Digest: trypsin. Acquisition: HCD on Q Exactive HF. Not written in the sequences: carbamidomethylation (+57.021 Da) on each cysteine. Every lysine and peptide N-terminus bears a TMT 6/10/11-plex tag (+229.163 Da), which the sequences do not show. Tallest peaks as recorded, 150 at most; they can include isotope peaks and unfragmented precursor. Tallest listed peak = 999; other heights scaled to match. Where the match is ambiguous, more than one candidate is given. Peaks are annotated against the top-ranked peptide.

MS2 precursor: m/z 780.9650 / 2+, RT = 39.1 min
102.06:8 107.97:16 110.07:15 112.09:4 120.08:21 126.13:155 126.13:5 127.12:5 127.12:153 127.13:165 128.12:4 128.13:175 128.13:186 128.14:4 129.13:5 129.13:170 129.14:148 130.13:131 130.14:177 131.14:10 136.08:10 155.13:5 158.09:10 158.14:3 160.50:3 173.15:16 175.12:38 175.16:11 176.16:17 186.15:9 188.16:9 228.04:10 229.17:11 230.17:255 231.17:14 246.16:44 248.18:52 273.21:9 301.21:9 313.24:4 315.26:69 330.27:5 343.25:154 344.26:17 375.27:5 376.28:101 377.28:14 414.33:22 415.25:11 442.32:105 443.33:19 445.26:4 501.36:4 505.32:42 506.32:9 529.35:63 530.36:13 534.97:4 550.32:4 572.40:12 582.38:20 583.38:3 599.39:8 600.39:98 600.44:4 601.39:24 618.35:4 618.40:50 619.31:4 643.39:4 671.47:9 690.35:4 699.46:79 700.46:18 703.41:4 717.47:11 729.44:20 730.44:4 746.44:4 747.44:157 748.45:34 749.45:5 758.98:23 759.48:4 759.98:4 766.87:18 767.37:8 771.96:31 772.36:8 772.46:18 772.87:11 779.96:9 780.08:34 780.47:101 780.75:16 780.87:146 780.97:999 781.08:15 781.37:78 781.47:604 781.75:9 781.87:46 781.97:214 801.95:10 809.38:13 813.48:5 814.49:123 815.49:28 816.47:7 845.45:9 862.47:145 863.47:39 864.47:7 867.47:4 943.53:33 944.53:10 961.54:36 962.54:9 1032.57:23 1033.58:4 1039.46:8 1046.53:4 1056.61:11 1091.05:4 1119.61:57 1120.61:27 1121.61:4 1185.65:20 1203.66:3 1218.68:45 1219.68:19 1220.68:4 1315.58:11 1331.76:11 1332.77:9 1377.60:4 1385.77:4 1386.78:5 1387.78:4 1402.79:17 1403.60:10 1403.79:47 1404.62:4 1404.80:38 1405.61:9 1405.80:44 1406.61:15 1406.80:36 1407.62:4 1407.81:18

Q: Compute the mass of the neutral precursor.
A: First m/z − 1.00728, then × 2: 1559.915 Da.

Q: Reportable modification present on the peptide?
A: Yes, this peptide carries deamidation on N6.

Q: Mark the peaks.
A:
ion	m/z
parent++	780.97
parent++ isotope	781.47
whole tag	230.17
parent++ 2nd isotope	781.97
tag reporter	128.13
tag reporter	130.14
tag reporter	128.13
tag reporter	129.13
tag reporter	127.13
y4+	747.44
tag reporter	126.13
b1+	343.25
tag reporter	127.12
tag reporter	129.14
y5+	862.47
tag reporter	130.13
b6+	814.49
b2+	442.32
y1+	376.28
b4+	600.39
b5+	699.46
a1+	315.26
b3+	529.35
y8+	1119.61
y3+	618.40
y9+	1218.68
y2+	505.32
y5+ isotope	863.47
y6+	961.54
y4+ isotope	748.45
b7+	943.53
parent-H2O++	771.96
b6+ isotope	815.49
y8+ isotope	1120.61
b4+ isotope	601.39
y7+	1032.57
a2+	414.33
y4-H2O+	729.44
b9+	1185.65
b4-H2O+	582.38
b2+ isotope	443.33
y9+ isotope	1219.68
b5+ isotope	700.46
parent-H2O++ isotope	772.46
b1+ isotope	344.26
y1+ isotope	377.28
whole tag isotope	231.17
b3+ isotope	530.36
a4+	572.40
b8+	1056.61
b7+ isotope	944.53
tag reporter	131.14
y5-NH3+	845.45
y6+ isotope	962.54
y2+ isotope	506.32
a5+	671.47
imm E	102.06
y5+ 2nd isotope	864.47
y4+ 2nd isotope	749.45
tag reporter	129.13
tag reporter	126.13
tag reporter	127.12
y8+ 2nd isotope	1121.61
y7+ isotope	1033.58
y9+ 2nd isotope	1220.68
tag reporter	128.14
y4-H2O+ isotope	730.44
tag reporter	128.12
a3+	501.36
b4-H2O+ isotope	583.38

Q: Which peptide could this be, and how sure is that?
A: LVSAVN[Deamidated]EIEK
Confidence: firm